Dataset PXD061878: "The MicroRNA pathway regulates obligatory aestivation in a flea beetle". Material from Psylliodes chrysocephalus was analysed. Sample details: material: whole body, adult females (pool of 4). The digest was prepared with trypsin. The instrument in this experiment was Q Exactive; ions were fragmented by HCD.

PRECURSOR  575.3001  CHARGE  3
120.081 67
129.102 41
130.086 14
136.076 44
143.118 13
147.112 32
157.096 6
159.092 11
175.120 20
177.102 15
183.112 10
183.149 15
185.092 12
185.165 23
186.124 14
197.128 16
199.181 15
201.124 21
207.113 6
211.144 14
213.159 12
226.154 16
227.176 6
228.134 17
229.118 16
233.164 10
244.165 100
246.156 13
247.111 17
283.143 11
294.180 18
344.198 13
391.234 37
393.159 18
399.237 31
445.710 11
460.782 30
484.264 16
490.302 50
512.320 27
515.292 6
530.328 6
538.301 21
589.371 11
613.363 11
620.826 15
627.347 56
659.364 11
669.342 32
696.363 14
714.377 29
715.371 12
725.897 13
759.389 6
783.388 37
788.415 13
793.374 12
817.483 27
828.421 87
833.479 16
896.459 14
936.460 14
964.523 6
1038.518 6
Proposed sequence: RLELDSNLNMFFPK
Est. probability: 99%
Mods: none | Explained intensity: 54% | From protein: Mitochondrial ribosomal protein S17 (PSYICH_LOCUS14107, A0A9P0D5M5) | Location: 34-47 | Observed mass: 1722.878 Da | Order not fixed by the main ion series: R1-E3
Annotated peaks: 147.112 = y1; 244.165 = y2; 391.234 = y3; 538.301 = y4; 669.342 = y5; 783.388 = y6; 896.459 = y7; 399.237 = b3; 512.320 = b4; 627.347 = b5; 714.377 = b6; 828.421 = b7; 129.102 = y1-H2O; 130.086 = y1-NH3; 226.154 = y2-H2O; 696.363 = b6-H2O; 1038.518 = b9-NH3; 201.124 = internal LD-CO; 228.134 = internal NL; 229.118 = internal LD; 393.159 = internal NMF; 120.081 = Imm-F